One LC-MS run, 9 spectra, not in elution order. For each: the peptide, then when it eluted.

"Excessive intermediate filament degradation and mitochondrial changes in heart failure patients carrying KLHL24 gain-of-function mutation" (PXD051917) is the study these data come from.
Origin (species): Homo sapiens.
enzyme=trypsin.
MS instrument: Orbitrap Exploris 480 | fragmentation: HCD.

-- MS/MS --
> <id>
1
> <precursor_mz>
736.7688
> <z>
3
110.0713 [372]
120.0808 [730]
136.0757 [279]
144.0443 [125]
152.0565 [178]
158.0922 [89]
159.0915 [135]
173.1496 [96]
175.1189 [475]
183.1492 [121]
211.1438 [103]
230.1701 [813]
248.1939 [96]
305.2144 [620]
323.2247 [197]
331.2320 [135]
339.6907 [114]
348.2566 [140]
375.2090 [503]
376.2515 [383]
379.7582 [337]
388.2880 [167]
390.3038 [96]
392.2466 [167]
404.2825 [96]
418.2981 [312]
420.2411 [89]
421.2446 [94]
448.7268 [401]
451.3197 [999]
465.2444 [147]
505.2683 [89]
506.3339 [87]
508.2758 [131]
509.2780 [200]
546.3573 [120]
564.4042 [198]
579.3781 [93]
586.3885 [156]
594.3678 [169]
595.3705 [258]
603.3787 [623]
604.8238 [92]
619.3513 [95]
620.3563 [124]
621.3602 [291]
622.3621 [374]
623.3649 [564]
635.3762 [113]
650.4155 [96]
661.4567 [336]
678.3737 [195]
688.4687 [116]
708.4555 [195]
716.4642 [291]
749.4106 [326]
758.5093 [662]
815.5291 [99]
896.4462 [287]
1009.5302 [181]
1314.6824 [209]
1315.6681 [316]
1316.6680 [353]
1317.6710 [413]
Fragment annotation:
- 451.3197: y1 +K[+304.2071]
- 564.4042: y2 +L
- 661.4567: y3 +P
- 331.2320: y3++
- 758.5093: y4 +P
- 379.7582: y4++
- 376.2515: b1 +[+304.2071]-A
- 678.3737: b4 +STN
- 749.4106: b5 +A
- 896.4462: b6 +M[+15.9949]
- 1009.5302: b7 +L
- 348.2566: a1
- 305.2144: intact tag
Interpretation: [+304.2071]-ASTNAM[+15.9949]LISAGLPPLK[+304.2071]
Match confidence: 0.99
Elution time: 109.3 minutes

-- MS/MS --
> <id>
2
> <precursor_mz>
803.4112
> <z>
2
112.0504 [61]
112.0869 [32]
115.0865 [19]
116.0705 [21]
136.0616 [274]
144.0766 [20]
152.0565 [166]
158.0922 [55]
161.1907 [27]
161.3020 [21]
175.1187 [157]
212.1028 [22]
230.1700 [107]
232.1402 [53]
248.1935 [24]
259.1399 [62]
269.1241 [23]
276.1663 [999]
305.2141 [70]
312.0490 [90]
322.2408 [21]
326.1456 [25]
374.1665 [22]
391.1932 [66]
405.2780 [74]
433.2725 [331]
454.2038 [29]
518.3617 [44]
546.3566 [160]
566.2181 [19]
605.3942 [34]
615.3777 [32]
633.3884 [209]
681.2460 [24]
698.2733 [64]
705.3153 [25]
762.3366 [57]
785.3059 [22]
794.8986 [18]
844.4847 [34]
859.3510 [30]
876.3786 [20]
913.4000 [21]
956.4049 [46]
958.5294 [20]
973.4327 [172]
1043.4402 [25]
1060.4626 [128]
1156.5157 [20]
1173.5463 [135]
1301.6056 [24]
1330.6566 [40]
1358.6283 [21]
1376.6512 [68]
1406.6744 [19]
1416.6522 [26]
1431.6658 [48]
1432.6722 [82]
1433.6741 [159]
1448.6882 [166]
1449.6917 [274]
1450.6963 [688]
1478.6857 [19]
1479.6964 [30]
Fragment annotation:
- 175.1187: y1 +R
- 276.1663: y2 +T
- 391.1932: y3 +D
- 705.3153: y6 +GQE
- 762.3366: y7 +G
- 876.3786: y8 +N
- 973.4327: y9 +P
- 1060.4626: y10 +S
- 1173.5463: y11 +L
- 433.2725: b1 +[+304.2071]-Q
- 546.3566: b2 +L
- 633.3884: b3 +S
- 844.4847: b5 +PN
- 958.5294: b7 +GG
- 1330.6566: b10 +QED
- 158.0922: y1-NH3
- 259.1399: y2-NH3
- 374.1665: y3-NH3
- 859.3510: y8-NH3
- 956.4049: y9-NH3
- 1043.4402: y10-NH3
- 1156.5157: y11-NH3
- 615.3777: b3-H2O
- 405.2780: a1
- 518.3617: a2
- 605.3942: a3
- 794.8986: p-NH3++
- 212.1028: internal PN
- 269.1241: internal PNG
- 326.1456: internal PNGG
- 454.2038: internal PNGGQ
- 112.0869: imm R-NH3
- 305.2141: intact tag
Interpretation: [+304.2071]-QLSPNGGQEDTR
Match confidence: 0.99
Elution time: 52.1 minutes

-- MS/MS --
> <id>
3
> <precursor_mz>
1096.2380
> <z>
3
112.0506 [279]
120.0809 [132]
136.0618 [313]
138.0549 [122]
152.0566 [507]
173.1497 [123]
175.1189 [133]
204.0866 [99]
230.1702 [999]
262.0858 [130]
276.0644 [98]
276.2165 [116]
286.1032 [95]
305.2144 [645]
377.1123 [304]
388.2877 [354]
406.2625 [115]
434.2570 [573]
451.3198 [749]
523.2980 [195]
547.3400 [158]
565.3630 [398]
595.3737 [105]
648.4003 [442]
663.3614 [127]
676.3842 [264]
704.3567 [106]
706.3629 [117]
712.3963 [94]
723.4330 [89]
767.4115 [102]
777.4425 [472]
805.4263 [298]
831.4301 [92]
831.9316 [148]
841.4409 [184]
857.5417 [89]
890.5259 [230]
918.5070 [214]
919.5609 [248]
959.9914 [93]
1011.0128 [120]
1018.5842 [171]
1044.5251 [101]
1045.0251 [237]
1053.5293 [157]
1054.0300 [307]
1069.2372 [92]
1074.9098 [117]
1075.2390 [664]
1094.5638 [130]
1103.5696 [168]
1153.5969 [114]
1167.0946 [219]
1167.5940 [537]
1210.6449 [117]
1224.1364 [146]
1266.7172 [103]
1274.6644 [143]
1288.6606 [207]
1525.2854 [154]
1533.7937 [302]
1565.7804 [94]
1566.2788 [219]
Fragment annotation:
- 451.3198: y1 +K[+304.2071]
- 565.3630: y2 +N
- 712.3963: y3 +M[+15.9949]
- 841.4409: y4 +E
- 434.2570: b1 +[+304.2071]-E
- 547.3400: b2 +L
- 676.3842: b3 +E
- 805.4263: b4 +E
- 918.5070: b5 +I
- 831.4301: b11++
- 1053.5293: b17++
- 1167.0946: b19++ +VQ
- 648.4003: y3-CH4SO
- 777.4425: y4-CH4SO
- 890.5259: y5-CH4SO
- 1018.5842: y6-CH4SO
- 1044.5251: b17-H2O++
- 1045.0251: b17-NH3++
- 406.2625: a1
- 1074.9098: p-CH4SO+++
- 305.2144: intact tag
- 831.9316: b11++ isotope
- 1054.0300: b17++ isotope
- 1167.5940: b19++ isotope
Interpretation: [+304.2071]-ELEEISERLEEAGGATSVQIEM[+15.9949]NK[+304.2071]
Match confidence: 0.99
Elution time: 119.7 minutes

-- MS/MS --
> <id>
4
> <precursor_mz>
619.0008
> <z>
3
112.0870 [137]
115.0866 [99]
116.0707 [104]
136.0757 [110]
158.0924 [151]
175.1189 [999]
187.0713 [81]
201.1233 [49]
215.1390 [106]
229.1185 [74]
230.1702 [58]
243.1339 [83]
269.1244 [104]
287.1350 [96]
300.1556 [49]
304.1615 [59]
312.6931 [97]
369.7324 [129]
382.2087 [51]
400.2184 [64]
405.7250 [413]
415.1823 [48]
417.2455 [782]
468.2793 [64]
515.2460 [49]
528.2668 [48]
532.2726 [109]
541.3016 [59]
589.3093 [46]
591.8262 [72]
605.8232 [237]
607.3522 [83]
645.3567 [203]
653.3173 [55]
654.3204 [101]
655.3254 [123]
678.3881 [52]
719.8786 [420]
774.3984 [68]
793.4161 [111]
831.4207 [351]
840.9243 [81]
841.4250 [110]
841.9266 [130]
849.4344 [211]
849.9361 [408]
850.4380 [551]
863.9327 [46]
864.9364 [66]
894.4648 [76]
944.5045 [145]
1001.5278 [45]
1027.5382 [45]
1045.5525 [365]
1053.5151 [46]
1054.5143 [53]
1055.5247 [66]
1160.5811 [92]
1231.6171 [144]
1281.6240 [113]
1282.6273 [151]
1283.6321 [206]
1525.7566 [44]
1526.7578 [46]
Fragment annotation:
- 175.1189: y1 +R
- 304.1615: y2 +E
- 417.2455: y3 +L
- 532.2726: y4 +D
- 645.3567: y5 +L
- 774.3984: y6 +E
- 831.4207: y7 +G
- 944.5045: y8 +L
- 1045.5525: y9 +T
- 1160.5811: y10 +D
- 1231.6171: y11 +A
- 468.2793: b1 +[+304.2071]-Y
- 312.6931: b2++ +R
- 405.7250: b4++ +AD
- 541.3016: b7++ +TLG
- 605.8232: b8++ +E
- 719.8786: b10++ +LD
- 158.0924: y1-NH3
- 287.1350: y2-NH3
- 400.2184: y3-NH3
- 515.2460: y4-NH3
- 1027.5382: y9-H2O
- 607.3522: b2-NH3
- 678.3881: b3-NH3
- 793.4161: b4-NH3
- 894.4648: b5-NH3
- 187.0713: internal AD
- 201.1233: internal LD-CO
- 215.1390: internal TL
- 229.1185: internal LD
- 243.1339: internal EL
- 300.1556: internal LGE
- 415.1823: internal GELD
- 112.0870: imm R-NH3
- 136.0757: imm Y
Interpretation: [+304.2071]-YRADTLGELDLER
Match confidence: 0.99
Elution time: 87.4 minutes

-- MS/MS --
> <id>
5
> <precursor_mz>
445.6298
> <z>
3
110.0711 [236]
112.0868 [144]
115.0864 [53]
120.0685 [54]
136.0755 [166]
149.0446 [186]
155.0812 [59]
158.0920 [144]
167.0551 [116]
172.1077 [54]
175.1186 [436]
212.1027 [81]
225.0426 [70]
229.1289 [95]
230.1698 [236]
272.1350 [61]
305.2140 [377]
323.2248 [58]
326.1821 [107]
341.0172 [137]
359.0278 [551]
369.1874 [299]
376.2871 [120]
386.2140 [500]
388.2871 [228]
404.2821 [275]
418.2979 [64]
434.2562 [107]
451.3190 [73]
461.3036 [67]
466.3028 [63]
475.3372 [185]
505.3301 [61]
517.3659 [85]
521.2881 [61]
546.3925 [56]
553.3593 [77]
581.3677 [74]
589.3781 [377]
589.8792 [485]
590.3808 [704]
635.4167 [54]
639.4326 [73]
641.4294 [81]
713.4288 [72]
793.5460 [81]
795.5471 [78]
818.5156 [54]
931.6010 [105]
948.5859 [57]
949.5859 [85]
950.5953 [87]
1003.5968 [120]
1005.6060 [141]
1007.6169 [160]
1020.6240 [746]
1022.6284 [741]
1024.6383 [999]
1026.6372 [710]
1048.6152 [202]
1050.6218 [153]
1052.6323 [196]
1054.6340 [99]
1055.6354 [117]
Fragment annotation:
- 175.1186: y1 +R
- 386.2140: y4 +PGG
- 818.5156: y5 +K[+304.2071]
- 931.6010: y6 +L
- 466.3028: y6++
- 404.2821: b1 +[+304.2071]-V
- 517.3659: b2 +L
- 475.3372: b3++ +K[+304.2071]
- 158.0920: y1-NH3
- 272.1350: y3-NH3
- 369.1874: y4-NH3
- 376.2871: a1
- 112.0868: imm R-NH3
- 305.2140: intact tag
Interpretation: [+304.2071]-VLK[+304.2071]PGGR
Match confidence: 0.95
Elution time: 64.8 minutes

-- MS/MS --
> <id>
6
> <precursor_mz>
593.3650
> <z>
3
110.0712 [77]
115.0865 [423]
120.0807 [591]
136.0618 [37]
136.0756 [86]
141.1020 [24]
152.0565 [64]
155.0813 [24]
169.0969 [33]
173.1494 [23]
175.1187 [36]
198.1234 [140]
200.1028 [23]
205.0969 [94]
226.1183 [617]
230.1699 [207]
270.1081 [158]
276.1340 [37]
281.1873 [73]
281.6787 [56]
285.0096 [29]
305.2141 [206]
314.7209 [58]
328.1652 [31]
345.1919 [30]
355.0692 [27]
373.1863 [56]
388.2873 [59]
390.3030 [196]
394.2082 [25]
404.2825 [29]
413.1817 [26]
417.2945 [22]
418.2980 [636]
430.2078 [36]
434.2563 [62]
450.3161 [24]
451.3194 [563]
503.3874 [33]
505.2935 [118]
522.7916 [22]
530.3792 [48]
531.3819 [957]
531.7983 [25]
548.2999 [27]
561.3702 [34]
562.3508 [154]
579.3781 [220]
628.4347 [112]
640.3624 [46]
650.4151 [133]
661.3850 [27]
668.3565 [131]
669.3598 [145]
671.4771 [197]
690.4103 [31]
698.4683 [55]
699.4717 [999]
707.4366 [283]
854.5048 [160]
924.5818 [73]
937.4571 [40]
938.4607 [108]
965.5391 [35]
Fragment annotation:
- 451.3194: y1 +K[+304.2071]
- 579.3781: y2 +Q
- 650.4151: y3 +A
- 707.4366: y4 +G
- 854.5048: y5 +F
- 418.2980: b1 +[+304.2071]-I
- 531.3819: b2 +L
- 628.4347: b3 +P
- 699.4717: b4 +A
- 924.5818: b6 +PQ
- 561.3702: y2-H2O
- 562.3508: y2-NH3
- 281.6787: y2-NH3++
- 690.4103: y4-NH3
- 965.5391: y6-NH3
- 531.7983: y7-NH3++
- 390.3030: a1
- 503.3874: a2
- 671.4771: a4
- 141.1020: internal PA-CO
- 169.0969: internal PA
- 198.1234: internal PQ-CO
- 200.1028: internal AQ
- 205.0969: internal FG
- 226.1183: internal PQ
- 276.1340: internal QF
- 373.1863: internal PQF
- 394.2082: internal PAPQ
- 430.2078: internal PQFG
- 120.0807: imm F
- 305.2141: intact tag
Interpretation: [+304.2071]-ILPAPQFGAQK[+304.2071]
Match confidence: 0.99
Elution time: 103.4 minutes

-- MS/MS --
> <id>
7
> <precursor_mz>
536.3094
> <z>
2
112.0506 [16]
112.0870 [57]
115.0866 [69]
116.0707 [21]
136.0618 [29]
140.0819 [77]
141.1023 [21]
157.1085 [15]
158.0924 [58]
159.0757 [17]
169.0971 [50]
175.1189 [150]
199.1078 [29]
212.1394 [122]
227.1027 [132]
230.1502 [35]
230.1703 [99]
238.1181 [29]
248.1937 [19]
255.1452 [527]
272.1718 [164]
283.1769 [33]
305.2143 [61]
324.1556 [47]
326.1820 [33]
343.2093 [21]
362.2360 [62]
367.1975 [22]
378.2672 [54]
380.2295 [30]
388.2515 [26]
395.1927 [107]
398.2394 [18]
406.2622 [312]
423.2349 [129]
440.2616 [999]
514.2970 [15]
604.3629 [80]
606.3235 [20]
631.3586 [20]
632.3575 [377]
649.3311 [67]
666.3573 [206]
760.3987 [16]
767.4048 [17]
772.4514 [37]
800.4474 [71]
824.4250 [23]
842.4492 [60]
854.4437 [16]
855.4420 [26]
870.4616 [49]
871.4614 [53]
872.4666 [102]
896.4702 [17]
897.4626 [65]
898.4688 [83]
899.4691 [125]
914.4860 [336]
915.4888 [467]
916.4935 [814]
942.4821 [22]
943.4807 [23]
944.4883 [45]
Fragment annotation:
- 175.1189: y1 +R
- 272.1718: y2 +P
- 343.2093: y3 +A
- 440.2616: y4 +P
- 666.3573: y6 +PE
- 406.2622: b1 +[+304.2071]-T
- 632.3575: b3 +PE
- 800.4474: b5 +PA
- 157.1085: y1-H2O
- 158.0924: y1-NH3
- 255.1452: y2-NH3
- 326.1820: y3-NH3
- 423.2349: y4-NH3
- 649.3311: y6-NH3
- 378.2672: a1
- 604.3629: a3
- 772.4514: a5
- 141.1023: internal PA-CO
- 169.0971: internal PA
- 199.1078: internal PE-CO
- 227.1027: internal PE
- 324.1556: internal PEP
- 395.1927: internal PEPA
- 112.0870: imm R-NH3
- 305.2143: intact tag
Interpretation: [+304.2071]-TPEPAPR
Match confidence: 0.99
Elution time: 47.1 minutes

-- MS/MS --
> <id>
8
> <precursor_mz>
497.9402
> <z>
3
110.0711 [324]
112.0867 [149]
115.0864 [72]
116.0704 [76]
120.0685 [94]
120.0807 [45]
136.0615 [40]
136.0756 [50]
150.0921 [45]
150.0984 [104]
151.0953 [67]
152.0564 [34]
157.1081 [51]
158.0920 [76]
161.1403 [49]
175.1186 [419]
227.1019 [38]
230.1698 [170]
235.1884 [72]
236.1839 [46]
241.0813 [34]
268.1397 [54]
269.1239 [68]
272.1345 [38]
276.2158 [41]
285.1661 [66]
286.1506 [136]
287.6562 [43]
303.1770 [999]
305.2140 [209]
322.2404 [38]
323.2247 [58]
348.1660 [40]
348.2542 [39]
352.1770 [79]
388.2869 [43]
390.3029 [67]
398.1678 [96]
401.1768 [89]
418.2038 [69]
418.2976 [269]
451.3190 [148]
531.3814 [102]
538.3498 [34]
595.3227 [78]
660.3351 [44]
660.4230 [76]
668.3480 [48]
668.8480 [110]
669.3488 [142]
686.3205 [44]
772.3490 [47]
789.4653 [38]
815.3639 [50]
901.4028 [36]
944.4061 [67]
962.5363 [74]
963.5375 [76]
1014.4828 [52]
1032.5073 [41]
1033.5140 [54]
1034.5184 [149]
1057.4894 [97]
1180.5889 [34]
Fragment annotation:
- 175.1186: y1 +R
- 303.1770: y2 +Q
- 418.2038: y3 +D
- 287.6562: y4++ +R
- 352.1770: y5++ +E
- 418.2976: b1 +[+304.2071]-L
- 531.3814: b2 +L
- 660.4230: b3 +E
- 789.4653: b4 +E
- 595.3227: b7++ +ERD
- 157.1081: y1-H2O
- 158.0920: y1-NH3
- 285.1661: y2-H2O
- 286.1506: y2-NH3
- 401.1768: y3-NH3
- 686.3205: y5-NH3
- 815.3639: y6-NH3
- 944.4061: y7-NH3
- 1057.4894: y8-NH3
- 390.3029: a1
- 272.1345: internal RD
- 112.0867: imm R-NH3
- 305.2140: intact tag
Interpretation: [+304.2071]-LLEEERDQR
Match confidence: 0.99
Elution time: 62.9 minutes

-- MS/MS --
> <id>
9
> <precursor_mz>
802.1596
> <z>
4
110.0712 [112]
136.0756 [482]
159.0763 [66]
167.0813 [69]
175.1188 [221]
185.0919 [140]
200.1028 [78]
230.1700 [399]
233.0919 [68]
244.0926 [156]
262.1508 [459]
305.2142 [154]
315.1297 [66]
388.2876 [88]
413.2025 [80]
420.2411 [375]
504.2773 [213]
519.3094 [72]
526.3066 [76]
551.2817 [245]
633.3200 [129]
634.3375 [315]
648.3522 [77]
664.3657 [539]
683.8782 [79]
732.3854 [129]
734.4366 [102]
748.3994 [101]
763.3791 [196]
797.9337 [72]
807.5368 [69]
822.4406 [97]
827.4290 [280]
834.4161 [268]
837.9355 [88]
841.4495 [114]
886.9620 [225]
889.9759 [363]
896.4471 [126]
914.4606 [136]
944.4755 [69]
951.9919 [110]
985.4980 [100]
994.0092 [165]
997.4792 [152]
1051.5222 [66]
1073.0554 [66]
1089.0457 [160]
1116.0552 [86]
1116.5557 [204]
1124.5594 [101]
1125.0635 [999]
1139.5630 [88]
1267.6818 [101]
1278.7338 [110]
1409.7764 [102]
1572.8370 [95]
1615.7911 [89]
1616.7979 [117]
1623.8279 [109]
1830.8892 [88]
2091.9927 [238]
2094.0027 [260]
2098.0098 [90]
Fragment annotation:
- 175.1188: y1 +R
- 807.5368: y4 +TVK[+304.2071]
- 526.3066: y6++ +ED
- 1267.6818: y8 +TD
- 634.3375: y8++
- 683.8782: y9++ +V
- 748.3994: y10++ +E
- 797.9337: y11++ +V
- 841.4495: y12++ +S
- 889.9759: y13++ +P
- 420.2411: b1 +[+304.2071]-D
- 551.2817: b2 +M
- 664.3657: b3 +L
- 827.4290: b4 +Y
- 914.4606: b5 +S
- 985.4980: b6 +A
- 896.4471: b5-H2O
- 315.1297: internal AQD
- 413.2025: internal PSVE
- 136.0756: imm Y
- 305.2142: intact tag
Interpretation: [+304.2071]-DMLYSAQDQAPSVEVTDEDTVK[+304.2071]R
Match confidence: 0.99
Probably mixed in: [+304.2071]-DVDEAYMNK[+304.2071]VELESR, 3+, precursor 802.75. Ions: y2 262.1508, y4 504.2773, b2 519.3094, y5 633.3200, y6 732.3854, b4 763.3791, b5 834.4161, b6 997.4792, y8 1278.7338, y9 1409.7764, y10 1572.8370
Elution time: 90.9 minutes